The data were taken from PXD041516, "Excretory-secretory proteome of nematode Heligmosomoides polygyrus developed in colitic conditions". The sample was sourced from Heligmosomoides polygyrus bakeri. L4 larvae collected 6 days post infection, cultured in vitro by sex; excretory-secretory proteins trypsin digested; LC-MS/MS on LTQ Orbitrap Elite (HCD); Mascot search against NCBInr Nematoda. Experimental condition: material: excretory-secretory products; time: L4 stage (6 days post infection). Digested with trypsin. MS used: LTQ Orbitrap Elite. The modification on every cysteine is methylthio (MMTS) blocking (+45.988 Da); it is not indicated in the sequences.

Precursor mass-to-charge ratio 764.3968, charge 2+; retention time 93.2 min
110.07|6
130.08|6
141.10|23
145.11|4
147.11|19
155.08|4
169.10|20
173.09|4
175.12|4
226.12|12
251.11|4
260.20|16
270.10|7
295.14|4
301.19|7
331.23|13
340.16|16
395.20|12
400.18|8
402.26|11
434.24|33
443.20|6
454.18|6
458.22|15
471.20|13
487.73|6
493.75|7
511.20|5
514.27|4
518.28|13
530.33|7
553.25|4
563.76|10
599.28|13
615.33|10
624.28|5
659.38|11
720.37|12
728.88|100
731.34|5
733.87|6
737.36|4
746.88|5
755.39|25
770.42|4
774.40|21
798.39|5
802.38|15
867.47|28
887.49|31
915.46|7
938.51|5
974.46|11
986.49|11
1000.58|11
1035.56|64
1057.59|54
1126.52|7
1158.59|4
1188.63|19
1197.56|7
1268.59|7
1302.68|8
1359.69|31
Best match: APGNMGLLDQ(+0.98)QAALK
Match probability: 90%
Other contenders: APGNMGLLDQQ(+0.98)AALK (5%)
Monoisotopic mass: 1526.7763 Da
Backbone bonds with an ion: 14 of 14
Measured neutral mass: 1526.779 Da
Order taken from the database: none
Assignments (first sequence):
110.07|6 [?]
130.08|6 [?]
141.10|23 [a2]
145.11|4 [?]
147.11|19 [y1]
155.08|4 [int(PG)]
169.10|20 [b2]
173.09|4 [?]
175.12|4 [?]
226.12|12 [b3]
251.11|4 [?]
260.20|16 [y2]
270.10|7 [?]
295.14|4 [?]
301.19|7 [?]
331.23|13 [y3]
340.16|16 [b4]
395.20|12 [?]
400.18|8 [int(Q(+0.98)QAA)]
402.26|11 [?]
434.24|33 [?]
443.20|6 [a5]
454.18|6 [b5-NH3]
458.22|15 [?]
471.20|13 [b5]
487.73|6 [?]
493.75|7 [?]
511.20|5 [b6-NH3]
514.27|4 [?]
518.28|13 [?]
530.33|7 [y5]
553.25|4 [?]
563.76|10 [?]
599.28|13 [?]
615.33|10 [?]
624.28|5 [b7-NH3]
659.38|11 [y6]
720.37|12 [y14-NH3 2+]
728.88|100 [y14 2+]
731.34|5 [?]
733.87|6 [?]
737.36|4 [b8-NH3]
746.88|5 [?]
755.39|25 [p-H2O 2+]
770.42|4 [?]
774.40|21 [y7]
798.39|5 [?]
802.38|15 [?]
867.47|28 [?]
887.49|31 [y8]
915.46|7 [?]
938.51|5 [?]
974.46|11 [?]
986.49|11 [?]
1000.58|11 [y9]
1035.56|64 [?]
1057.59|54 [y10]
1126.52|7 [b11]
1158.59|4 [?]
1188.63|19 [y11]
1197.56|7 [b12]
1268.59|7 [b13]
1302.68|8 [y12]
1359.69|31 [y13]